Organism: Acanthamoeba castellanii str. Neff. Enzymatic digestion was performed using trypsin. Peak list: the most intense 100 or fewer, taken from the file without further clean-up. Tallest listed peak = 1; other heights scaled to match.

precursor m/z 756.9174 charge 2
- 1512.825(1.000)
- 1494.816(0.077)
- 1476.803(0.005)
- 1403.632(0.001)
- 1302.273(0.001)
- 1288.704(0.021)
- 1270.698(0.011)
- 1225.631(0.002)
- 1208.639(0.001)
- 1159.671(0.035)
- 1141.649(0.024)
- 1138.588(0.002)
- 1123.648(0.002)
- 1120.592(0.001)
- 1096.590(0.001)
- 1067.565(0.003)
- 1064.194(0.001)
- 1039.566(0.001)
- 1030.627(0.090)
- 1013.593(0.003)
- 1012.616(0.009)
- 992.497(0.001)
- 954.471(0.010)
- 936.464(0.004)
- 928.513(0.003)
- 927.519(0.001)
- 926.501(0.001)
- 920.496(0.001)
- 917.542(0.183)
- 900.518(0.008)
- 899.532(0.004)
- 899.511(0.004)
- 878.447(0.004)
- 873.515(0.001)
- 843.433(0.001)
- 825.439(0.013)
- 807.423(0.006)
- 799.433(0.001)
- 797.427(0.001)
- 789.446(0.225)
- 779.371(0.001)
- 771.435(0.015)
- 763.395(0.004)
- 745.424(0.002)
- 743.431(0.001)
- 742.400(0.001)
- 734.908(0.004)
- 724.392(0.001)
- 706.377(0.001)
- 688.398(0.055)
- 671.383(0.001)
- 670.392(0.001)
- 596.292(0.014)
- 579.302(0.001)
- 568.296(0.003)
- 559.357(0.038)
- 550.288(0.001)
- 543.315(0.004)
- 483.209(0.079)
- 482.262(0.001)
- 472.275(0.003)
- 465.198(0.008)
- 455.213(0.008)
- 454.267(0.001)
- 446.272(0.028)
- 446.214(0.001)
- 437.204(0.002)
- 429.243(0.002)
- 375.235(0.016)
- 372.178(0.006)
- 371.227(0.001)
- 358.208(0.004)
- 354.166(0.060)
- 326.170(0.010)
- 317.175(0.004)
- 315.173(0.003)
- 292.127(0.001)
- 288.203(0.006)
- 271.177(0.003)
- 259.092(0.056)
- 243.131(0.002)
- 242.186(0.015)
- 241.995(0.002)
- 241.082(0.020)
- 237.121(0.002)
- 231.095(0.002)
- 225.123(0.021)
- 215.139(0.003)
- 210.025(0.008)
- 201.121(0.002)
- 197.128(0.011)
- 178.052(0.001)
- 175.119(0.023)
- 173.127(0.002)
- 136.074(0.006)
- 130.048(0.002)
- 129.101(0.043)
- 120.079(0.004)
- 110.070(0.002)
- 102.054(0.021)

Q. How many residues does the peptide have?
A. The peptide is 13 residues long.

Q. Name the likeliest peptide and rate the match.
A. [Gln->pyro-Glu]-QLEELKTELASLR
Posterior probability: 99%

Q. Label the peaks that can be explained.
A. 1512.825 precursor, 789.446 y7, 917.542 y8, 1030.627 y9, 483.209 b4, 354.166 b3, 259.092 int. EE, 688.398 y6, 559.357 y5, 1159.671 y10, 446.272 y4, 1141.649 y10-H2O, 175.119 y1, 1288.704 y11, 225.123 b2, 102.054 E immonium, 241.082 int. EE-H2O, 375.235 y3, 771.435 y7-H2O, 242.186 int. LK, 596.292 b5, 825.439 b7, 1270.698 y11-H2O, 197.128 a2, 326.170 a3, 954.471 b8, 1012.616 y9-H2O, 900.518 y8-NH3, 465.198 b4-H2O, 455.213 a4, 288.203 y2, 807.423 b7-H2O, 372.178 int. LEE, 899.532 y8-H2O, 936.464 b8-H2O, 358.208 y3-NH3, 271.177 y2-NH3, 568.296 a5, 472.275 int. ELKT, 1013.593 y9-NH3, 1067.565 b9, 173.127 int. SL-CO, 201.121 int. SL, 429.243 y4-NH3, 1225.631 b11, 1039.566 a9, 724.392 b6, 1120.592 b10-H2O, 670.392 y6-H2O, 371.227 int. ELK, 706.377 b6-H2O

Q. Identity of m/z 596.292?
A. The signal at m/z 596.292 corresponds to b5, namely the first 5 residues (QLEEL), charge 1+.

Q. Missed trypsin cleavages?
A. The number of missed sites is 1: after K6.

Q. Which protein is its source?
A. Ribosomal protein L35, putative (ACA1_068750, L8HFS1), residues 20 to 32.